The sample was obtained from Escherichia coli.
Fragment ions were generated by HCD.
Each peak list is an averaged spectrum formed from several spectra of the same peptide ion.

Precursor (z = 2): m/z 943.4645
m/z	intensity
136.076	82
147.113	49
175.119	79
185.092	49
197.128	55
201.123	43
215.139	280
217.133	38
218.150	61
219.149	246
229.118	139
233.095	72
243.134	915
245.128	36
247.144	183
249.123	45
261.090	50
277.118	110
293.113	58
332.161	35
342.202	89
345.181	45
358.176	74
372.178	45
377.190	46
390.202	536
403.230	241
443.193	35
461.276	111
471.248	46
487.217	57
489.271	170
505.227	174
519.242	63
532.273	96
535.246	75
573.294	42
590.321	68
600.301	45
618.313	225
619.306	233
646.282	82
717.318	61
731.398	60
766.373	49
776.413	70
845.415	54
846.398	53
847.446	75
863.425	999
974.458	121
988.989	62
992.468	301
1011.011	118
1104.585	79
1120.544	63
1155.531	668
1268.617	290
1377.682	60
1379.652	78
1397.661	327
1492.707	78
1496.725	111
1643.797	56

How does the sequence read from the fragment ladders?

The precursor at m/z 943.4645, charge 2+, has a neutral mass of 1884.914 Da.

Start at 19.018 (water plus a proton) and follow the y series from the C-terminus:
y1 147.113: +128.095 = K
y2 218.150: +71.037 = A
y4 403.230: +185.080 = a gap (could be A + N, or G + Q, in either order)
y5 532.273: +129.043 = E
y6 619.306: +87.033 = S
y7 766.373: +147.067 = F
y8 863.425: +97.052 = P
y9 992.468: +129.043 = E
y10 1155.531: +163.063 = Y
y11 1268.617: +113.086 = L/I
y12 1397.661: +129.044 = E
y13 1496.725: +99.064 = V
y14 1643.797: +147.072 = F
From: last y ion; to: whole peptide (MH+); difference: 242.12 = a gap (could be E + L/I, or K + N, in either order)

b ladder as read from the N-terminus, with a proton (1.007) as the base:
b2 243.134: +242.127 = a gap (could be E + L/I, or K + N, in either order)
b3 390.202: +147.068 = F
b4 489.271: +99.069 = V
b5 618.313: +129.042 = E
b6 731.398: +113.085 = L/I

So far the sequence reads (242.127 Da)FVELYEPFSE(185.080 Da)AK, with masses in place of the unread parts. Any L could be I.

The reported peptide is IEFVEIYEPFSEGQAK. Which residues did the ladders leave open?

IE weighs 242.127, for the gap of 242.127.
GQ weighs 185.080, for the gap of 185.080.
The whole peptide comes to 1884.915 Da, against 1884.914 measured.

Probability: 99%
Peak assignments: 147.11 (y1+); 218.15 (y2+); 403.23 (y4+); 532.27 (y5+); 619.31 (y6+); 766.37 (y7+); 863.43 (y8+); 992.47 (y9+); 1155.53 (y10+); 1268.62 (y11+); 1397.66 (y12+); 1496.73 (y13+); 1643.80 (y14+); 243.13 (b2+); 390.20 (b3+); 489.27 (b4+); 618.31 (b5+); 731.40 (b6+); 201.12 (y2-NH3+); 845.42 (y8-H2O+); 846.40 (y8-NH3+); 974.46 (y9-H2O+); 1379.65 (y12-H2O+); 600.30 (b5-H2O+); 215.14 (a2+); 461.28 (a4+); 590.32 (a5+); 217.13 (int. PF-CO); 219.15 (int. FV-CO); 229.12 (int. VE); 245.13 (int. PF); 247.14 (int. FV); 249.12 (int. EF-CO); 277.12 (int. EF); 293.11 (int. YE); 332.16 (int. PFS); 342.20 (int. VEI); 505.23 (int. EFVE); 535.25 (int. EIYE); 646.28 (int. PFSEGQ); 136.08 (Y immonium)